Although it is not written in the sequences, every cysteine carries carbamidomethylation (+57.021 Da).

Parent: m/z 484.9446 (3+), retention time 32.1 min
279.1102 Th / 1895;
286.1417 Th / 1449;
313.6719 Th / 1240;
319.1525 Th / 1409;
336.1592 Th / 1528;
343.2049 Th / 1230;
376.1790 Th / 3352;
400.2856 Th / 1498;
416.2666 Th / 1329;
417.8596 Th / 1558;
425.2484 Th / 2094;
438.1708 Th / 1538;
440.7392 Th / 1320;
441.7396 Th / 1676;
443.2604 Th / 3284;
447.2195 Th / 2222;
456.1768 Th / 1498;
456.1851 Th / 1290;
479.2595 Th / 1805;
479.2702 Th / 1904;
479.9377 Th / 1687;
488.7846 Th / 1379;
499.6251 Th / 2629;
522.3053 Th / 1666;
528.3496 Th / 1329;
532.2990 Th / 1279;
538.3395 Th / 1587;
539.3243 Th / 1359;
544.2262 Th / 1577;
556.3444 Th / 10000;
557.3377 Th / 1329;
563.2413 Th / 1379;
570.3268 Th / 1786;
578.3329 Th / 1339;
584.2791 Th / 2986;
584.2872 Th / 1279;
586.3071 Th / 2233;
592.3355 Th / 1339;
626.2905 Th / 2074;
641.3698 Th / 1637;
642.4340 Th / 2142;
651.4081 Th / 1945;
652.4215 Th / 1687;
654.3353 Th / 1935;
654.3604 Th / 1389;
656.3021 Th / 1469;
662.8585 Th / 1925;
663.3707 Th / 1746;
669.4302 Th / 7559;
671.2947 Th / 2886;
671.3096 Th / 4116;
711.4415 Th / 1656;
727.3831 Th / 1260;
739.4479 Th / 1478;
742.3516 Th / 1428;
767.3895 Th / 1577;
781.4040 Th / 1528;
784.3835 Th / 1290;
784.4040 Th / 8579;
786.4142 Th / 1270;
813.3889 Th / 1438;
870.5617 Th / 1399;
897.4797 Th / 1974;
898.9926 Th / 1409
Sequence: KGGSLLLLSHAGGDK - almost certain
Calculated mass: 1451.8096 Da | Precursor mass error: +1.6 ppm | Explained intensity: 36% | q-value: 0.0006 | Taxon: Candidatus Lokiarchaeum | Precursor neutral mass: 1451.812 Da
Assigned peaks: 556.3444 [b6]; 669.4302 [b7]; 671.3096 [y7]; 376.1790 [y4]; 443.2604 [b5]; 584.2791 [y6]; 447.2195 [y5]; 425.2484 [b5-H2O]; 897.4797 [y9]; 662.8585 [y14^2]; 479.2702 [precursor-NH3^3]; 538.3395 [b6-H2O]; 336.1592 [y7^2]; 539.3243 [b11^2]; 528.3496 [a6]

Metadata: Source species: Candidatus Lokiarchaeum ossiferum. Sample conditions: material: formaldehyde-crosslinked cell lysate; treatment: anti-Lokiactin antibody pull-down; extract: immunoprecipitation, on-bead digest. Digestion: trypsin. Tandem mass spectra were obtained on timsTOF HT.